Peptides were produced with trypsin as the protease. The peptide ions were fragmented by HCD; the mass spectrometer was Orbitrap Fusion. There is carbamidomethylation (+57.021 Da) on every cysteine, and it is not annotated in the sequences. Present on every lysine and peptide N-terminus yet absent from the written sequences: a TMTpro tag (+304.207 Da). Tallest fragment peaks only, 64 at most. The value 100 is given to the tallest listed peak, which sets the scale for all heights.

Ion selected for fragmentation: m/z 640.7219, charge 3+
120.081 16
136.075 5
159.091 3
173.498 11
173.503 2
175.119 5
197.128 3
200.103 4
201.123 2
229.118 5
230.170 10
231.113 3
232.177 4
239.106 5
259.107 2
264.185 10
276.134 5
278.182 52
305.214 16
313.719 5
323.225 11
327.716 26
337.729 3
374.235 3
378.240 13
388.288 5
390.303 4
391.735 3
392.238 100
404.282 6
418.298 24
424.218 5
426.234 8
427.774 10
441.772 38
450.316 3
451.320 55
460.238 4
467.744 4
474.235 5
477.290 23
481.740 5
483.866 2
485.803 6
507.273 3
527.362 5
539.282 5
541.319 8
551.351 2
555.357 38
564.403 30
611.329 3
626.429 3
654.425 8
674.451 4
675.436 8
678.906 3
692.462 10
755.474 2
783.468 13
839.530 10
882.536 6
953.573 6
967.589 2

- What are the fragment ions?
  y1 at 451.320, y2 at 564.403, y3 at 692.462, y4 at 839.530, y5 at 967.589, b1 at 418.298, b2 at 555.357, b2^2+ at 278.182, b3 at 654.425, b3^2+ at 327.716, b4 at 783.468, b4^2+ at 392.238, b5 at 882.536, b5^2+ at 441.772, b6 at 953.573, b6^2+ at 477.290, b7^2+ at 541.319, y3-18 at 674.451, y3-17 at 675.436, a1 at 390.303, a2 at 527.362, a3 at 626.429, a4 at 755.474, internal AQ at 200.103, internal VE-28 at 201.123, internal VE at 229.118, internal QF at 276.134, F immonium at 120.081, cleaved tag at 305.214

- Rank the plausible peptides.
  LHVEVAQFQLK - firm

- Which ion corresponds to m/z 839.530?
  Peak at m/z 839.530, assigned y4: the last 4 residues (FQLK), charge 1+.